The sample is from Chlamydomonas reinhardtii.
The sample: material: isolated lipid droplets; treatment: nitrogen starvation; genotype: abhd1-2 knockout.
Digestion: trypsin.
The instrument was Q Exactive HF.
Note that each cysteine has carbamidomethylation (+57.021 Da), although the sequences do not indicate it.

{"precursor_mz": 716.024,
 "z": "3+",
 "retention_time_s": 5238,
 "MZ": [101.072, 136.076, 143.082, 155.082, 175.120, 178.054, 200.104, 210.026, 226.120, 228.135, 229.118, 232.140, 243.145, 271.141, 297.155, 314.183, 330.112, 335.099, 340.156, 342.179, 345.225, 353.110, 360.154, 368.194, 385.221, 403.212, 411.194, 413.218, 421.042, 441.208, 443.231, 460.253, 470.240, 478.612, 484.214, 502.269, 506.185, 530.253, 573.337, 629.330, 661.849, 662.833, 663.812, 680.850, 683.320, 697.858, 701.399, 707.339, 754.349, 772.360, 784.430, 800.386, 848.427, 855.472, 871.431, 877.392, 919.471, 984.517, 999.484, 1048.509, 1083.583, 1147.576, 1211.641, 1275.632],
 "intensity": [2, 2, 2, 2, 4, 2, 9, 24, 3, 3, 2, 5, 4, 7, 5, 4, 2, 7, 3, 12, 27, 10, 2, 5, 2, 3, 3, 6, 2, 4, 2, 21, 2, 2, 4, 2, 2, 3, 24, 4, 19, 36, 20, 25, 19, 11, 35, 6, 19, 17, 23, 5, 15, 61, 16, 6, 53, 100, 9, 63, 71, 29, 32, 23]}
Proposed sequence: AAGAAAGSGSAVQVEAM(ox)QLDLGR
Est. probability: 99%
Explained intensity: 76%; Cleavages seen: 18 of 22; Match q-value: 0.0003; Taxon: Chlamydomonas reinhardtii
Ions assigned:
  101.072 immonium Q
  143.082 b2
  175.120 y1
  200.104 b3
  228.135 int. VQ
  229.118 int. VE
  232.140 y2
  243.145 a4
  271.141 b4
  314.183 a5
  342.179 b5
  345.225 y3
  385.221 a6
  413.218 b6
  443.231 y4-NH3
  460.253 y4
  470.240 b7
  573.337 y5
  683.320 b10-H2O
  701.399 y6
  754.349 b11-H2O
  772.360 b11
  784.430 y7-CH4SO
  848.427 y7
  855.472 y8-CH4SO
  871.431 b12
  919.471 y8
  984.517 y9-CH4SO
  999.484 b13
  1048.509 y9
  1083.583 y10-CH4SO
  1147.576 y10
  1211.641 y11-CH4SO
  1275.632 y11